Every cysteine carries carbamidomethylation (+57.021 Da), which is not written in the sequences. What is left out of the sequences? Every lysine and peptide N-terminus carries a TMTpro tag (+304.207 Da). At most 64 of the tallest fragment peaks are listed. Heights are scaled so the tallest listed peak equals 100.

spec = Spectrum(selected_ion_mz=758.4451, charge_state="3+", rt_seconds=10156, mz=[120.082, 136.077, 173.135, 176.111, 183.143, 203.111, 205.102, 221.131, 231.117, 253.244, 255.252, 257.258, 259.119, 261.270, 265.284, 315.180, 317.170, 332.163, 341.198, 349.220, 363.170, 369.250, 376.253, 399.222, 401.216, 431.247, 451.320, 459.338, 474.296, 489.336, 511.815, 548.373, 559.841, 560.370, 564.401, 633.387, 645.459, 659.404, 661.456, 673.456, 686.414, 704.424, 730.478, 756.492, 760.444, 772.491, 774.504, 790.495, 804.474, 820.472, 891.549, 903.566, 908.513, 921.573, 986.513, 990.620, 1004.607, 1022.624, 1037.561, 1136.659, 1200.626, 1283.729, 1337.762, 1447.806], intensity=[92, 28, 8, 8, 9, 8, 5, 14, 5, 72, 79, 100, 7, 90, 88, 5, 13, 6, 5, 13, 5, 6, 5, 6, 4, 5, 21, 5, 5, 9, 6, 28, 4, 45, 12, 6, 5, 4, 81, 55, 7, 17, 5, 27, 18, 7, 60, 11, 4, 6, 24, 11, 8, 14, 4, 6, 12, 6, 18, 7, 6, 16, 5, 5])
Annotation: imm(F) (120.08); y3 (661.46); b5 (774.50); b4 (673.46); b3 (560.37); b5-H2O (756.49); y5 (891.55); y1 (451.32); b9 (1283.73); b6 (921.57); b7-H2O (1004.61); y2 (564.40); y4 (790.50); b6-H2O (903.57); b2 (489.34); y4-H2O (772.49); b8 (1136.66); b7 (1022.62); y6 (990.62); b1 (376.25); a4 (645.46)
Best match: ALAITFTNFVTEPLK (confidence 90%)
Share of listed intensity explained: 41%
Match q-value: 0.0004
Neutral mass: 2272.313 Da
Residues whose order the peaks leave open: none

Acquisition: The sample is from Cricetulus griseus. Recorded for this sample: run type: fraction series; strain: CHO-K1 GS; material: cells; extract: tryptic peptides, high pH reversed-phase fraction; fraction: fraction 4. Cleaved with trypsin. Run on timsTOF Pro.